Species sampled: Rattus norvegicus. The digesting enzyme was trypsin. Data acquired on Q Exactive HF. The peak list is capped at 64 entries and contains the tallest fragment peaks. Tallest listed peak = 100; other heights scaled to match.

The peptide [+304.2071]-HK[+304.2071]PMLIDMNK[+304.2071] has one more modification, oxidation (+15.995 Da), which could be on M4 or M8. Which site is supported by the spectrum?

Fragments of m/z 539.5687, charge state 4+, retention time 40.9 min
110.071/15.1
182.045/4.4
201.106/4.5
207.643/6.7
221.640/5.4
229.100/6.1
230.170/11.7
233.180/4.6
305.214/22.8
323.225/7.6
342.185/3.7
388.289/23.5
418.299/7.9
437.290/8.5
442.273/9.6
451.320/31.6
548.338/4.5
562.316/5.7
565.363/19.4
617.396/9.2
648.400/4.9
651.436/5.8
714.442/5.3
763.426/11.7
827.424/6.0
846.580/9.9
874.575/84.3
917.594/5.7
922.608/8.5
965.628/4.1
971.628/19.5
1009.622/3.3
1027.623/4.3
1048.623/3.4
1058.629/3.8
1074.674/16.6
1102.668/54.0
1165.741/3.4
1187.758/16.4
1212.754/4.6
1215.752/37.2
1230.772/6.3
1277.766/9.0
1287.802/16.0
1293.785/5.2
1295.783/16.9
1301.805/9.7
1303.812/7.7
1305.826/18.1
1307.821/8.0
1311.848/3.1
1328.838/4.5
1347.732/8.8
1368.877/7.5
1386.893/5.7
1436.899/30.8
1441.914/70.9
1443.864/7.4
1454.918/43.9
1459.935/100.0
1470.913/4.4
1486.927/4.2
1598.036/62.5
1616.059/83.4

The site is M8, and the peptide is written [+304.2071]-HK[+304.2071]PMLIDM[+15.9949]NK[+304.2071]. Localization to M8 is in line with b4 at 1102.668, b5 at 1215.752 and b7 at 1443.864; localization to M4 is not.

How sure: near certain
Peak annotations:
110.07 imm. H
221.64 b1 2+
305.21 cleaved tag
342.19 internal-PML
442.27 b1
451.32 y1
548.34 y2-NH3
565.36 y2
648.40 y3-CH4SO
763.43 y4-CH4SO
827.42 y4
846.58 a2
874.58 b2
971.63 b3
1074.67 a4
1102.67 b4
1187.76 a5
1215.75 b5
1328.84 b6
1443.86 b7